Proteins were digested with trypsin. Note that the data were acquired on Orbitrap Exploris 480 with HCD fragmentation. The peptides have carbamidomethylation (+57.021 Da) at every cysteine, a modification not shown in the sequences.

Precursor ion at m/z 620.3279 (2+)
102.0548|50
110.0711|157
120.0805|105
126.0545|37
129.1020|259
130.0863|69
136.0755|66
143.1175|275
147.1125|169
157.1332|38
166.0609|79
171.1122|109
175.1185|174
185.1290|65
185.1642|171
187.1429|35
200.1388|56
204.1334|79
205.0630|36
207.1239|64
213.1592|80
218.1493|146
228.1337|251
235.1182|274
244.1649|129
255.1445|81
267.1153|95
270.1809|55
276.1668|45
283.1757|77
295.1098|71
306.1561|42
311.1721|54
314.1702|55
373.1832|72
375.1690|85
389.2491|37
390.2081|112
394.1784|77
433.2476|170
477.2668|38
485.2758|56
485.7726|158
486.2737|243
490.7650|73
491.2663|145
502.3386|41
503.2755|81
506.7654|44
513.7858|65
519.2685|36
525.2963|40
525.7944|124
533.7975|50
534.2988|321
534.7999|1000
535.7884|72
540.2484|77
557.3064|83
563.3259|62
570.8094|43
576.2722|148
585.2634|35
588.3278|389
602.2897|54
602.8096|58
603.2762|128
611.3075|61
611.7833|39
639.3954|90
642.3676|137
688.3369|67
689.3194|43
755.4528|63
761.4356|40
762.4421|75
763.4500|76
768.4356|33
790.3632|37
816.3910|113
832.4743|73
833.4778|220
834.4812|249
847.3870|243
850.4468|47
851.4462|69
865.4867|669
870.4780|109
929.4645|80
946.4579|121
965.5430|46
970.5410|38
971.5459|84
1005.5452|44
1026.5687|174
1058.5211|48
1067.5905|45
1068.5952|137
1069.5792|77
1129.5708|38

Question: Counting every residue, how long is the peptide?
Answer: The peptide is 11 residues long.

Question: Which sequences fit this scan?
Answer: GLGM[+15.9949]PEHLITR
Match confidence: 99%
Next best: n/a

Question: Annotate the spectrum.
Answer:
y_1: 175.1185
y_2: 276.1668
y_3: 389.2491
y_4: 502.3386
y_5: 639.3954
y_6: 768.4356
y_7: 865.4867
y_7 2+: 433.2476
y_8 2+: 506.7654
b_2: 171.1122
b_3: 228.1337
b_4: 375.1690
y_9-CH4SO: 1005.5452
b_4-CH4SO: 311.1721
a_2: 143.1175
a_3: 200.1388
precursor-CH4SO 2+: 588.3278
imm E: 102.0548
imm H: 110.0711
Probably mixed in: IVGVDLPQNKR [z=2] - b_2 213.1592, b_3 270.1809, y_5 642.3676, y_6 755.4528, y_7 870.4780, y_9 1026.5687